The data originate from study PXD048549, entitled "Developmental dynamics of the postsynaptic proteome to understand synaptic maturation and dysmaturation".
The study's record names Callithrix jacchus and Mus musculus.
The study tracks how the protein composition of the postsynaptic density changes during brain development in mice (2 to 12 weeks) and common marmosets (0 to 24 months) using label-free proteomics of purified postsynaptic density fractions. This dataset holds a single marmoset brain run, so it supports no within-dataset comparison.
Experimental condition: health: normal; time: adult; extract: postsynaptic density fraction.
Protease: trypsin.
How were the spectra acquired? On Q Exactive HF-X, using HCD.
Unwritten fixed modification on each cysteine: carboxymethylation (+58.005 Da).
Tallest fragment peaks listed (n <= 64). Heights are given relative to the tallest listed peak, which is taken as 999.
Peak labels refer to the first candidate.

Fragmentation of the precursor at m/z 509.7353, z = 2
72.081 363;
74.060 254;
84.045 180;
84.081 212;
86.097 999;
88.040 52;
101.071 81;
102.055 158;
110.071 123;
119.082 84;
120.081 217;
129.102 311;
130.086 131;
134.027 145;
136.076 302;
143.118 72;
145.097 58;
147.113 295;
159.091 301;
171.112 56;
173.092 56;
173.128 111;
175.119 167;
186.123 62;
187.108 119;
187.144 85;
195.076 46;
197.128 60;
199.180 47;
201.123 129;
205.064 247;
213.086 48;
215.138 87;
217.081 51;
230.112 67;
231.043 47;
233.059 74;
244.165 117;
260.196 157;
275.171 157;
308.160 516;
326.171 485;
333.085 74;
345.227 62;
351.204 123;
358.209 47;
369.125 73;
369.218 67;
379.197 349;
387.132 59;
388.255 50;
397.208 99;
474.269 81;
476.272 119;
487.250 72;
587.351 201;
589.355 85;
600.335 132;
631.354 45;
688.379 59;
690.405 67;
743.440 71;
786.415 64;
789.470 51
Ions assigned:
147.113  y1
244.165  y2
358.209  y3
487.250  y4
600.335  y5
786.415  y6
233.059  b2
129.102  y1-H2O
130.086  y1-NH3
134.027  a1
205.064  a2
84.045  immonium E-H2O
84.081  immonium K-NH3
86.097  immonium L/I
102.055  immonium E
159.091  immonium W
Match: CAWLENPK - 95%
Elemental formula: C45H67N11O14S
Theoretical neutral mass: 1017.4590 Da
Error: -2.9 ppm
Share of listed intensity explained: 37%
Bond coverage: 6 of 7
Neutral mass: 1017.456 Da
Residues the ladder does not order: C1-A2